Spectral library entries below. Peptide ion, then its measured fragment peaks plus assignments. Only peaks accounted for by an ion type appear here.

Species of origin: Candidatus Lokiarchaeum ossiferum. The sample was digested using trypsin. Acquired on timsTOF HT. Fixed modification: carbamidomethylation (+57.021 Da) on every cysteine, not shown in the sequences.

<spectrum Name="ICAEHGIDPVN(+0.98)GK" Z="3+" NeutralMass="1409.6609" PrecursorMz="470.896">
<m_z>204.1353 312.1541 319.1586 418.2374 423.1972 469.2419 498.1782 515.2794 560.2821 569.2834 613.2853 630.3080 640.2981 649.2998 668.2823 726.3670 782.3953 800.4115 896.3929</m_z>
<I>125 202 966 257 142 171 229 1000 112 142 321 349 119 376 443 697 184 469 309</I>
<ann>"y2" "int(DPV)" "y3" "y4" "int(HGID)" "y9++" "int(CAEH)" "y5" "y11-H2O++" "y11++" "y6-NH3" "y6" "y12-H2O++" "y12++" "b6" "y7-NH3" "y8-H2O" "y8" "b8"</ann>
</spectrum>
Estimated probability: 0.98